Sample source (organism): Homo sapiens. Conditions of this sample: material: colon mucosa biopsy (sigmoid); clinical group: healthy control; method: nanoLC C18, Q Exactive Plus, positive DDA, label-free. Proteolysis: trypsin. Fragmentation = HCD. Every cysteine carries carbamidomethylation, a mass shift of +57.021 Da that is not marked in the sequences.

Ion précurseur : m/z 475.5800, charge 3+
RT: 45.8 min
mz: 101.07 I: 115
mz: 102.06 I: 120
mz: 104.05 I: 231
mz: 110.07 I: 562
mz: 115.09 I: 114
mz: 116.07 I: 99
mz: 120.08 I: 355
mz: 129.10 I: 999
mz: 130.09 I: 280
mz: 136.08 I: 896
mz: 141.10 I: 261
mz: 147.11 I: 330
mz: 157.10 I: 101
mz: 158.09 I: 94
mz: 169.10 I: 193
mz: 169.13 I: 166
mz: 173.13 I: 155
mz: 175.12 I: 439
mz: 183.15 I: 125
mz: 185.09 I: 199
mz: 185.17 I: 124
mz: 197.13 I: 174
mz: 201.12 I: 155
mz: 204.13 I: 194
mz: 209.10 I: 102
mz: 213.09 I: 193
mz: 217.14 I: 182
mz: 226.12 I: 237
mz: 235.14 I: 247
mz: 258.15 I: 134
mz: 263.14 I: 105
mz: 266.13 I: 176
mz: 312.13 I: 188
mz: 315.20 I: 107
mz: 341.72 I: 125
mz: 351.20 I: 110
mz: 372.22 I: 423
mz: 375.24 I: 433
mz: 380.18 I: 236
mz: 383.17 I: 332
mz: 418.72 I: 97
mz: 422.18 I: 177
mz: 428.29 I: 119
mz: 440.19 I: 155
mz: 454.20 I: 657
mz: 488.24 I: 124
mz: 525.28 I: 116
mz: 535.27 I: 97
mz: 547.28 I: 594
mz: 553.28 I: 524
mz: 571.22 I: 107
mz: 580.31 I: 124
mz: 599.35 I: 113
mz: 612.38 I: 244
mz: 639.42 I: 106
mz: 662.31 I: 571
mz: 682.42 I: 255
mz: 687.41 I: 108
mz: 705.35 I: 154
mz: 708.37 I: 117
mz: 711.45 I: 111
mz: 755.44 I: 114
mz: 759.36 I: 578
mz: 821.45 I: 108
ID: SSHAAVIPDGDSIR, good
Elemental formula: C59H97N19O22
Monoisotopic mass: 1423.7056 Da
Error: +8.8 ppm
Explained intensity: 35%
Cleavages seen: 9 of 13
From protein: Calcineurin B homologous protein 2 (CHP2, O43745)
Residues: 5-18
Protein's organism: Homo sapiens
Precursor neutral mass: 1423.718 Da
Explained peaks: y1 +R at 175.12, y3 +SI at 375.24, y5 +GD at 547.28, y6 +D at 662.31, y7 +P at 759.36, y7++ at 380.18, b3 +SSH at 312.13, b4 +A at 383.17, b5 +A at 454.20, b6 +V at 553.28, y1-NH3 at 158.09, b6-H2O at 535.27, imm. H at 110.07